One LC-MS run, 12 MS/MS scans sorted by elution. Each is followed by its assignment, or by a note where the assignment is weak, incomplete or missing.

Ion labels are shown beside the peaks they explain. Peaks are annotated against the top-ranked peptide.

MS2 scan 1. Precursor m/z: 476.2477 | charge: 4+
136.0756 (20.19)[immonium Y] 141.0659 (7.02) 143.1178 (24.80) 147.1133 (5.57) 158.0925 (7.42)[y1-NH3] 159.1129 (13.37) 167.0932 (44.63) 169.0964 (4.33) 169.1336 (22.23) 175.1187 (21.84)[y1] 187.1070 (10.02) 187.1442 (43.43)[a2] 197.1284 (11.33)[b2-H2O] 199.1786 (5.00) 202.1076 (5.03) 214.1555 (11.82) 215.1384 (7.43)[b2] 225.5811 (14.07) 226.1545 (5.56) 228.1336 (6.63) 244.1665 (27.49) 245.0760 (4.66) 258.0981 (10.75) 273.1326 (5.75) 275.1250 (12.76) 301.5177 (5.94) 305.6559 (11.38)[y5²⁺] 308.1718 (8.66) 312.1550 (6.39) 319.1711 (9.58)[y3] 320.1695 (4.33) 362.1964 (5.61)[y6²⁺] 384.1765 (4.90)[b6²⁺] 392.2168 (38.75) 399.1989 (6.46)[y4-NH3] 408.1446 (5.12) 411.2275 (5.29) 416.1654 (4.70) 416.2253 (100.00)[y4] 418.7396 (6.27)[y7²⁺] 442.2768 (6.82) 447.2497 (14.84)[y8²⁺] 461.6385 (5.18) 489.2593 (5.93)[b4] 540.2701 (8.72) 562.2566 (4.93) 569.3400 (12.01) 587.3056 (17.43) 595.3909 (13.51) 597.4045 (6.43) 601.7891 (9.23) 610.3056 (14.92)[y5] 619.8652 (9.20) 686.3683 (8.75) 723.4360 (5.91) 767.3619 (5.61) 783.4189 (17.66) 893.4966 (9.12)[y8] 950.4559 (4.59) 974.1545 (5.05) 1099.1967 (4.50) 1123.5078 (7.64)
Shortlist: {"TLHHYDEIGLLH(+57.02)PSGR": "90%"}
Mods: carbamidomethylation on H12
Elemental formula: C84H128N26O25
Bond coverage: 10 of 15
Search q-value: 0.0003
Residues whose order the peaks leave open: T1-L2, Y5-D6, E7-I8, S14-G15

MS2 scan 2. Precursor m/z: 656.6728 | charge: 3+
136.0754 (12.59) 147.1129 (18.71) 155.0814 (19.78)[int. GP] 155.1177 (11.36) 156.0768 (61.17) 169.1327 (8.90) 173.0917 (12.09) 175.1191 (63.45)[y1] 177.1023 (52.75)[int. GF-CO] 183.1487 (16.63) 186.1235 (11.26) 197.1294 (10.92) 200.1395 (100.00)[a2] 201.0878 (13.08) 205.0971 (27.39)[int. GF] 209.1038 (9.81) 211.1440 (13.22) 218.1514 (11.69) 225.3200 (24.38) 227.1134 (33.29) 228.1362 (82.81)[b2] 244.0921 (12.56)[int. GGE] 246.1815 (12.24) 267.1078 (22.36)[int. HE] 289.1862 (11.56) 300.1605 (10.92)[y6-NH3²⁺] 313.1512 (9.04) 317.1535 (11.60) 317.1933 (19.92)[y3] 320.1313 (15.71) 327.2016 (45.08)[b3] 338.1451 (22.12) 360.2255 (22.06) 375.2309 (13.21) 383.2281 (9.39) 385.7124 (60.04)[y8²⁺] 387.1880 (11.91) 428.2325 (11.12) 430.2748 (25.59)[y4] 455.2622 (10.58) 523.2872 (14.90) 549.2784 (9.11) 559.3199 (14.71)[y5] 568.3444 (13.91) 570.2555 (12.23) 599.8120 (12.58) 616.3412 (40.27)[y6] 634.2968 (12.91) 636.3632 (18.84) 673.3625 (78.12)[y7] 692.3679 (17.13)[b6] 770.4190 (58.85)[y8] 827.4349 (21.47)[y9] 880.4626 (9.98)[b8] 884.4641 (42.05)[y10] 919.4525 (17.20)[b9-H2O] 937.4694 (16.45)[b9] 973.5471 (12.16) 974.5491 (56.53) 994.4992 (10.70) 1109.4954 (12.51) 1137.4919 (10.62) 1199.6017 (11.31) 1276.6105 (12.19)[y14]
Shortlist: {"(+57.02)-AVVVHESTGFGGPGGEIAAR": "75%"}

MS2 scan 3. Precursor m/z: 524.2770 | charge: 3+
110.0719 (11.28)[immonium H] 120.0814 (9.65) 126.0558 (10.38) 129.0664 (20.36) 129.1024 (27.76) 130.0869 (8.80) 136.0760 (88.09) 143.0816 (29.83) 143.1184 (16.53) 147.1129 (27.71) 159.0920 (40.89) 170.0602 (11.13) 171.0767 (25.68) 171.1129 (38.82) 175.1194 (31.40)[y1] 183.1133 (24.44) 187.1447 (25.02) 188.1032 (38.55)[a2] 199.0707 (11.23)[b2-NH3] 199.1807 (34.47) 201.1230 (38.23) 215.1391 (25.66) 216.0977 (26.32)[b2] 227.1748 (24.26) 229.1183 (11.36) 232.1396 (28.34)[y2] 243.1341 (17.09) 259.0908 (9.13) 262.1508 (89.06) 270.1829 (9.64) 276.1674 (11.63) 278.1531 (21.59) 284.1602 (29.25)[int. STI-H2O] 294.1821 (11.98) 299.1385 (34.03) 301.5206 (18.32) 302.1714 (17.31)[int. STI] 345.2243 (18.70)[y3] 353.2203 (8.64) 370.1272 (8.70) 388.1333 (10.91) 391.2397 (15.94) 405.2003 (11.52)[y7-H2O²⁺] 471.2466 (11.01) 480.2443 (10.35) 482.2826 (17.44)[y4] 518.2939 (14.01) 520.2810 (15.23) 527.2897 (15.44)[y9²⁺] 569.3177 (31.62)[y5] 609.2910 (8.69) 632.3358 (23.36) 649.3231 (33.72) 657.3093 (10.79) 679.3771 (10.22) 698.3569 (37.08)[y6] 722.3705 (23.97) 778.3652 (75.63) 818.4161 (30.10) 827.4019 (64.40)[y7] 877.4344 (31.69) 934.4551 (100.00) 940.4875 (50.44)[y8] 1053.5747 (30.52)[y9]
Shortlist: {"NTSTILIEESHLGR with an M+1 precursor": "60%", "N(+0.98)TSTILIEESHLGR": "30%"}
Either deamidation, or the instrument picked a heavier isotope.
Protein match: methylmalonyl-CoA mutase (OGH68_01715, A0ABY6I028)
Organism: Streptomyces peucetius

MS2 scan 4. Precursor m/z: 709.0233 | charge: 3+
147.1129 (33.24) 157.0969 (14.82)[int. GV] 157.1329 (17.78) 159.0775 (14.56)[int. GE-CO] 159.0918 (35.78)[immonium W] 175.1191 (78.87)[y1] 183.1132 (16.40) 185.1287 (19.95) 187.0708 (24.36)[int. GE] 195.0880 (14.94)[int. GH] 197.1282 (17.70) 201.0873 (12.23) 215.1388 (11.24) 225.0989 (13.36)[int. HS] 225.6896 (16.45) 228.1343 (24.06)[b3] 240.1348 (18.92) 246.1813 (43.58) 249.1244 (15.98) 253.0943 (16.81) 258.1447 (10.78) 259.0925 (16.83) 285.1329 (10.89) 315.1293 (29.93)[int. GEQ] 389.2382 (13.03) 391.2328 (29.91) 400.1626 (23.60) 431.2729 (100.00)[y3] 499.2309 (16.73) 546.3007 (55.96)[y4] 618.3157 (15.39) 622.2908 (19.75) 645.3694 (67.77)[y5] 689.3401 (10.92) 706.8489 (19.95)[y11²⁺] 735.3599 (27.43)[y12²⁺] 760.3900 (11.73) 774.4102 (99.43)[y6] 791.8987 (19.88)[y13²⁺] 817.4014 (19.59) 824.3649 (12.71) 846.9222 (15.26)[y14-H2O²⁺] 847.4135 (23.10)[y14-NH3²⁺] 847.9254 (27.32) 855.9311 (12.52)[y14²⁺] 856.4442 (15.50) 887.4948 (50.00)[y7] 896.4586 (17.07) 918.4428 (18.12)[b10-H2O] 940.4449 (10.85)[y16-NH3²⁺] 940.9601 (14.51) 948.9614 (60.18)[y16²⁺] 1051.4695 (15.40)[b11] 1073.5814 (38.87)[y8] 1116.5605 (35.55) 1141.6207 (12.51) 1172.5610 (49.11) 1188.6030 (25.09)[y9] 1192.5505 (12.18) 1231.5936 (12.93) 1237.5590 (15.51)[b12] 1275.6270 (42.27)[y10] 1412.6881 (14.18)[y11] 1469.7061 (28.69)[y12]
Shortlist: {"AGVGEQLGHSDWLEVDQKR with an M+1 precursor": "99%"}
Mods: none
Elemental formula: C91H142N28O31
Bond coverage: 14 of 18
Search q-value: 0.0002
Residues whose order the peaks leave open: A1-V3, G4-E5, Q17-K18

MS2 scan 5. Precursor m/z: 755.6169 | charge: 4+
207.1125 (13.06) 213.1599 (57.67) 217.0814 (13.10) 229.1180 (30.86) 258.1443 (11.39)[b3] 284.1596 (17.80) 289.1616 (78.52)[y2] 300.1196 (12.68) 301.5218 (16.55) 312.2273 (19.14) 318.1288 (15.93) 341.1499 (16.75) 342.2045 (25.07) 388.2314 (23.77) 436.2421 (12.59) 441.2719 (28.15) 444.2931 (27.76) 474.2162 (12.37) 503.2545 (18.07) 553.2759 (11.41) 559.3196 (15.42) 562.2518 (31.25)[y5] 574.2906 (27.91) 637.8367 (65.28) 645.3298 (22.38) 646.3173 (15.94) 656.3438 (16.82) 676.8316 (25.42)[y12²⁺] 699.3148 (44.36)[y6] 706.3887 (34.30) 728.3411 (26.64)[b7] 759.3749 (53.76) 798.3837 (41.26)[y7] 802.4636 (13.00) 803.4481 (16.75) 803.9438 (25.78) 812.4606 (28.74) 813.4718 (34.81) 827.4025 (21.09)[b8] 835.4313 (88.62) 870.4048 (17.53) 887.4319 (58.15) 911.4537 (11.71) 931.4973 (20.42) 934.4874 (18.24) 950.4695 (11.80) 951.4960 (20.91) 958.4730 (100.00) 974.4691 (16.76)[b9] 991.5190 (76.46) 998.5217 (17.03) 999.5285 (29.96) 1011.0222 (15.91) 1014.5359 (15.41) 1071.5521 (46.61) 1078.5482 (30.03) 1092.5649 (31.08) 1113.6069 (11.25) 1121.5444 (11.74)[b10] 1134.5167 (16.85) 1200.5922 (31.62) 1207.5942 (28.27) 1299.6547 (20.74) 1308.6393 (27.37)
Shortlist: {"VASDAHFVFFNN(+0.98)KSTPDQTIVHTGDNR with an M+1 precursor": "50%", "VASDAHFVFFN(+0.98)NKSTPDQTIVHTGDNR with an M+1 precursor": "35%"}
Protein match: TerD family protein (OGH68_16525, A0ABY6IAE5)
Organism: Streptomyces peucetius

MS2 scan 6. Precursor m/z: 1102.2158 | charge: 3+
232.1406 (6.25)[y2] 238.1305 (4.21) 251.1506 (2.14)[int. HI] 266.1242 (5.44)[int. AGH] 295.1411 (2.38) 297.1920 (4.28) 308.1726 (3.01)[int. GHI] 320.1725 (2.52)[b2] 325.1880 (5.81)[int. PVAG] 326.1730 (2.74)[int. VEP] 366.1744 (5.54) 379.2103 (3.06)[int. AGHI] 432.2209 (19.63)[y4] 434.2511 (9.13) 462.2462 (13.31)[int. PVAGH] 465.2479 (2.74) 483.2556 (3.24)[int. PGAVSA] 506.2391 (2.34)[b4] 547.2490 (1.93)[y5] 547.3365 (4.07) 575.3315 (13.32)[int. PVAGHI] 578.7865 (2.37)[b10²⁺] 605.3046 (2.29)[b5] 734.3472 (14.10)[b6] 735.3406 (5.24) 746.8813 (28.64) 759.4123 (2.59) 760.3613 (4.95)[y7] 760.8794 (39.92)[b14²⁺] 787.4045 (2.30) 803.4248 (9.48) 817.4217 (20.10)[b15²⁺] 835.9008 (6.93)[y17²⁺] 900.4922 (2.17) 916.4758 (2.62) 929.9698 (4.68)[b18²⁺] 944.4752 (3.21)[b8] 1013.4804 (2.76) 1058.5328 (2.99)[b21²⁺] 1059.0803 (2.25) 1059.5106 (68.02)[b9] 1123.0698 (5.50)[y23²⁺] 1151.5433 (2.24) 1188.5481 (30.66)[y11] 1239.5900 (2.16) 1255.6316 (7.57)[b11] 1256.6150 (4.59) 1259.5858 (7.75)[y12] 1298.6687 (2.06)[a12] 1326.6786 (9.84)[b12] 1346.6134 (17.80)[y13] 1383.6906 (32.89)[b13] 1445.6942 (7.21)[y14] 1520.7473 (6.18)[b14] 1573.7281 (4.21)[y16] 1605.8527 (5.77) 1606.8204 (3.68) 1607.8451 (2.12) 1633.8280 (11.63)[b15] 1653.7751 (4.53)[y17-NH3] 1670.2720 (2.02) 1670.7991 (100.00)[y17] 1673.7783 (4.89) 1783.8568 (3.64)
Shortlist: {"YRGEVEPLDPVAGHIPGAVSAPTTENVDAEGR with an M+1 precursor": "99%"}
Mods: none
Elemental formula: C142H223N41O50
Bond coverage: 21 of 31
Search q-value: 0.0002
Residues whose order the peaks leave open: Y1-R2, G3-E4, P7-L8, G17-A18, P22-E25, N26-V27, A29-E30, G31-R32

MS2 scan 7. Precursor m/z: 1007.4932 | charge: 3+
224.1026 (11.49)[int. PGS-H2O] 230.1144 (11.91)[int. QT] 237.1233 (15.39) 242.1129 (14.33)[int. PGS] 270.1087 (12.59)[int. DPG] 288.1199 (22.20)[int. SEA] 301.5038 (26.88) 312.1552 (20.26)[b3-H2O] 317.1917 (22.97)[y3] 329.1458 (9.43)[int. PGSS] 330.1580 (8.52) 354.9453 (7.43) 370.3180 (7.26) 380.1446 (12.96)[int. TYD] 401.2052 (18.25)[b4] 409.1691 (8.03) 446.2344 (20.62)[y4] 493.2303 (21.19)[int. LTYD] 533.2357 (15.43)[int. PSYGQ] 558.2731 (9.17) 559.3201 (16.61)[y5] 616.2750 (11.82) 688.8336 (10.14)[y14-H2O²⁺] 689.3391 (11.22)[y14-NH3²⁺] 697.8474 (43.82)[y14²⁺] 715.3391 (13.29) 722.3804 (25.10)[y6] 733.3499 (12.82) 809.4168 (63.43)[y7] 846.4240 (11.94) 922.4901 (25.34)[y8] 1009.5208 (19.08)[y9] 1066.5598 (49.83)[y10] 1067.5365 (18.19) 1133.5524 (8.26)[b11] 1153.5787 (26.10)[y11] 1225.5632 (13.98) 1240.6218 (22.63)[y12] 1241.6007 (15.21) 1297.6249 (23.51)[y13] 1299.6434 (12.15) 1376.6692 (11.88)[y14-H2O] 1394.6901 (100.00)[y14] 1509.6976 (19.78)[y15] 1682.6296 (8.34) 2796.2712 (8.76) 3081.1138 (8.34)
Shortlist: {"ISEAPSYGQTVLTYDPGSSGSLSYLEAAR with an M+1 precursor": "99%"}
Mods: none
Elemental formula: C132H203N33O48
Bond coverage: 15 of 28
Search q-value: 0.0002
Protein match: ParA family protein (OGH68_18605, A0ABY6IHT5)
Organism: Streptomyces peucetius
Residues whose order the peaks leave open: I1-A4, P5-V11, L12-Y14, A27-R29

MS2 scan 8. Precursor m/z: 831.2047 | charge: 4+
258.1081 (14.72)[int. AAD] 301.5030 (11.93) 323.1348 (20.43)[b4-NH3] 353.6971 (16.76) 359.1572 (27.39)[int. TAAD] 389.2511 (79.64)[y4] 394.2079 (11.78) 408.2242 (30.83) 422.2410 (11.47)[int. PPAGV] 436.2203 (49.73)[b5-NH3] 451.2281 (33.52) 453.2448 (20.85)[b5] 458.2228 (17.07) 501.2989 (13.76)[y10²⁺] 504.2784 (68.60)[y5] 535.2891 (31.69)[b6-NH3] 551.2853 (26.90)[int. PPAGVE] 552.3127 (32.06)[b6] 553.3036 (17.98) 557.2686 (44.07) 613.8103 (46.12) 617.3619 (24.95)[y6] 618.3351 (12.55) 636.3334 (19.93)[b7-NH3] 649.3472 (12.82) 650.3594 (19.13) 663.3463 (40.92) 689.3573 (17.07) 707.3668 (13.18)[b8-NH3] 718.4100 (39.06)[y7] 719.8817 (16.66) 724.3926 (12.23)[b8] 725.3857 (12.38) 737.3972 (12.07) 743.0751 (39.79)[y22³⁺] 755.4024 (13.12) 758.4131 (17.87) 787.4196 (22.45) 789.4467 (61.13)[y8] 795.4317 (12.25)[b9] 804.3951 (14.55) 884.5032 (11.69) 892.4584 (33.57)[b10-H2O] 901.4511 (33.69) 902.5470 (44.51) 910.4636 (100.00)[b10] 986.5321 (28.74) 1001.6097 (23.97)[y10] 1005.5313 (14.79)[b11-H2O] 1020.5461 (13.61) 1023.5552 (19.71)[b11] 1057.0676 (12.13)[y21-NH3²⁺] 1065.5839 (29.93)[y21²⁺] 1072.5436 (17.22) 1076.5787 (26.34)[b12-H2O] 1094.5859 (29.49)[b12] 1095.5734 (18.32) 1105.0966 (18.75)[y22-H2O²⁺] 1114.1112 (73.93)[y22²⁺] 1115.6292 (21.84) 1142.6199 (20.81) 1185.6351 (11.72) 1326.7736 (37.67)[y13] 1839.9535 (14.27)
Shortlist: {"QGPGLVTAADIAPPAGVEVHNPDLVLATLN(+0.98)GKGK with an M+1 precursor": "90%"}
Mods: deamidation on N30
Elemental formula: C147H242N40O47
Bond coverage: 15 of 33
Protein match: DNA-directed RNA polymerase subunit alpha (rpoA, A0ABY6IA33)
Organism: Streptomyces peucetius
Residues whose order the peaks leave open: Q1-L5, T7-A8, P14-N21, P22-L24, V25-L26, G31-K34

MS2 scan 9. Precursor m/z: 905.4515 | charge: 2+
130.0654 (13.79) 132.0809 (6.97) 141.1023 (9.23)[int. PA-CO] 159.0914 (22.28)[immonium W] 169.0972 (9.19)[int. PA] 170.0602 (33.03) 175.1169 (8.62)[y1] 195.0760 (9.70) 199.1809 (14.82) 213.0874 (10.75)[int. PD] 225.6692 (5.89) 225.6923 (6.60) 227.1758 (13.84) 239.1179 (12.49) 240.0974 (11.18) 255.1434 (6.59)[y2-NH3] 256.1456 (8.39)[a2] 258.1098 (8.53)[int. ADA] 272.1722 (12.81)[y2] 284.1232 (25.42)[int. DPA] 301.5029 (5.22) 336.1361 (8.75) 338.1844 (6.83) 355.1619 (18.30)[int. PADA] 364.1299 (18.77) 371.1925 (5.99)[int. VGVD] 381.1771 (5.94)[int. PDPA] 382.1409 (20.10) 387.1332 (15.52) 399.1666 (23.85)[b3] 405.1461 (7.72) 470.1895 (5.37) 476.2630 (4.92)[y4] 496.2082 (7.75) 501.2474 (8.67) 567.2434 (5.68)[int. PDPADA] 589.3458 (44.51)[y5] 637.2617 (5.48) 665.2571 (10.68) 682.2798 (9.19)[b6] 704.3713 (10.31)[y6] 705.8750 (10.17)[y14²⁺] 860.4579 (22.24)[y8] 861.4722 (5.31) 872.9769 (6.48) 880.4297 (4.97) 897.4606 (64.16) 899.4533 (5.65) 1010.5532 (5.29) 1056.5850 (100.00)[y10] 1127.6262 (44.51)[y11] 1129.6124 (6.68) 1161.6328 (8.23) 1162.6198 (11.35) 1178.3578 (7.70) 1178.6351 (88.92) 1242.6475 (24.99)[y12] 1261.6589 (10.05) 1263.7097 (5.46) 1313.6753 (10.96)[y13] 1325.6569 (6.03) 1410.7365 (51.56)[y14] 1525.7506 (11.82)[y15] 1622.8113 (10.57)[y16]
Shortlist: {"WPDPADAPVGVDLGFPR with an M+1 precursor": "99%"}
Mods: none
Elemental formula: C84H121N21O24
Bond coverage: 13 of 16
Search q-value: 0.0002
Residues whose order the peaks leave open: P8-V9, G10-V11, G14-F15

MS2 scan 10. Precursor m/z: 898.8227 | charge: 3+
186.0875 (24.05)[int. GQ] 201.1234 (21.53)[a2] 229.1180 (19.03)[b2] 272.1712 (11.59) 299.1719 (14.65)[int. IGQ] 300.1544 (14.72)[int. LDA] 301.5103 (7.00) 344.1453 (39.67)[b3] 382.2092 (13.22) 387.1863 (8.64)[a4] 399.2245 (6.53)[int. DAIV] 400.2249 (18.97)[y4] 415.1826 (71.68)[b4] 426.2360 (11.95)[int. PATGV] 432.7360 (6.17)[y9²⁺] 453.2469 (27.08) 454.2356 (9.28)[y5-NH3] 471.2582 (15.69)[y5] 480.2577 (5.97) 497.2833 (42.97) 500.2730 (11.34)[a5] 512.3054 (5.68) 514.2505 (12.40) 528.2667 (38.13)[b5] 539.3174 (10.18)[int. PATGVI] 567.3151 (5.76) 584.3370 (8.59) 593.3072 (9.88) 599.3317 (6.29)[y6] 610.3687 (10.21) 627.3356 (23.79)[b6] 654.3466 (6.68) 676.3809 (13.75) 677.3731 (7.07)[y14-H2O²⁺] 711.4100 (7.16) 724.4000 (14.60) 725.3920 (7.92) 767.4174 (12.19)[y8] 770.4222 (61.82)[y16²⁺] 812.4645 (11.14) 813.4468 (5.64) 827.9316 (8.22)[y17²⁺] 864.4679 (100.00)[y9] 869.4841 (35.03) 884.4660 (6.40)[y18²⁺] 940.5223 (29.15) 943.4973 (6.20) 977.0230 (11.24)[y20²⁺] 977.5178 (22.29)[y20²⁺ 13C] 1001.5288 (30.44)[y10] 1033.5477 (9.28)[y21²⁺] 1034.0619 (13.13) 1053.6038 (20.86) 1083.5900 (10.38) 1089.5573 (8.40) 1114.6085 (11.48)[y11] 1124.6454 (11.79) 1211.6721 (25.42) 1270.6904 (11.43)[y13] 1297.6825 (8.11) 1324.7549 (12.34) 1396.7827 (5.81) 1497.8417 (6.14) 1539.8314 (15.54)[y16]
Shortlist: {"DLDAIVIGQLDPATGVIHPPAQAPAGR with an M+2 precursor": "95%", "DLDAIVIGQ(+0.98)LDPATGVIHPPAQAPAGR with an M+1 precursor": "5%"}
Either deamidation, or the instrument picked a heavier isotope.
Mods: none
Elemental formula: C119H194N34O37
Bond coverage: 17 of 26
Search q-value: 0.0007
Residues whose order the peaks leave open: D1-L2, G8-Q9, P12-T14, G15-V16, P20-A21, P24-R27

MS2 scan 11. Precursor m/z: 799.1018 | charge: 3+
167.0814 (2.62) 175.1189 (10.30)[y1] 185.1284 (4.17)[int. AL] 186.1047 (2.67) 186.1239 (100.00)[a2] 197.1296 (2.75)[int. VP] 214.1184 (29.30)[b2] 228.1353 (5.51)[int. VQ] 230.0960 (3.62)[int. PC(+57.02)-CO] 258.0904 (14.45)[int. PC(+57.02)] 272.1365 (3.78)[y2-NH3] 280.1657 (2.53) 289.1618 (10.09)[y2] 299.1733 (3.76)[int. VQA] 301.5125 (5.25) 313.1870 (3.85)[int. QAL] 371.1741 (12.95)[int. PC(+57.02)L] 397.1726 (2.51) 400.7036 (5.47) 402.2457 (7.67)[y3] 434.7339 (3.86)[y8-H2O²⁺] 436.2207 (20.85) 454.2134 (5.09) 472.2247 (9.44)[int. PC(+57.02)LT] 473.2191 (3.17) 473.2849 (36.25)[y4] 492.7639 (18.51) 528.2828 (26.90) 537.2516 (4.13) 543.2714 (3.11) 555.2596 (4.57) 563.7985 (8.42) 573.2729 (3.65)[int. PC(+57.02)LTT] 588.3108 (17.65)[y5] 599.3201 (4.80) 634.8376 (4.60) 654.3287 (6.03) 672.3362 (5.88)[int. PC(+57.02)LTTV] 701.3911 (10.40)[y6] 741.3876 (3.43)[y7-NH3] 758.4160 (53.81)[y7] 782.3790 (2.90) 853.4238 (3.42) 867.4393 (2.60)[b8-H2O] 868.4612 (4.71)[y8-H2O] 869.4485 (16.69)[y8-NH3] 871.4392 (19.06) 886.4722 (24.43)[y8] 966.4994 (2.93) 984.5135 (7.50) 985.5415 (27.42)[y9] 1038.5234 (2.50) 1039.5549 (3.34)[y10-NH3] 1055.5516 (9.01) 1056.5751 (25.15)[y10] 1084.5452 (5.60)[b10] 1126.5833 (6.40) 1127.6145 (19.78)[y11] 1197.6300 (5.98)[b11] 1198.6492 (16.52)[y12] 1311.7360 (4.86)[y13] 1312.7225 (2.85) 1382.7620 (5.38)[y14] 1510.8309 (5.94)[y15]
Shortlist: {"(+57.02)-GVPC(+57.02)LTTVQALAAAVQGIDALNR": "65%"}

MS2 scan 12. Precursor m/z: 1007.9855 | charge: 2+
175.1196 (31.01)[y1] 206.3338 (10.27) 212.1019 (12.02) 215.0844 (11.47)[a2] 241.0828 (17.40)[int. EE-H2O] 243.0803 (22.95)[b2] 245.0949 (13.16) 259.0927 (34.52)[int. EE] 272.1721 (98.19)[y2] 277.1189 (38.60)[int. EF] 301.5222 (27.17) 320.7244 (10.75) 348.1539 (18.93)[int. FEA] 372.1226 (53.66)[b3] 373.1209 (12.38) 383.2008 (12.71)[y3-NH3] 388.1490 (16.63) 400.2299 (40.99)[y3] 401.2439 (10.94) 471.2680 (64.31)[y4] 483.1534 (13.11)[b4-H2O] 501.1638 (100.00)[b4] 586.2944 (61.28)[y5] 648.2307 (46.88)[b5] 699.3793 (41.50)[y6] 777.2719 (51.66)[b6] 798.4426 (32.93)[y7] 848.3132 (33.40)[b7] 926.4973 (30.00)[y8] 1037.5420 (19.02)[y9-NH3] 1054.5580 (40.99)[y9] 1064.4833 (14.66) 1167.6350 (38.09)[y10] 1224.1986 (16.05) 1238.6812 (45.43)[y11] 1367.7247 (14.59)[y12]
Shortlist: {"C(+39.99)VEEFEALQQVLDAQPR": "75%"}

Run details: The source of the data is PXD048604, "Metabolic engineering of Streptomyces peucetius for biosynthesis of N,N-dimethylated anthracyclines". Organism: Streptomyces peucetius subsp. caesius. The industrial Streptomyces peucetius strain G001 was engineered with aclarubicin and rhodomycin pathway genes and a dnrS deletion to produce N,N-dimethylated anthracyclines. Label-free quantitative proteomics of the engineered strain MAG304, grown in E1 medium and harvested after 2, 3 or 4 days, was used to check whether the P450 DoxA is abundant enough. Proteins were digested with trypsin. Run on Q Exactive HF, fragmented with HCD.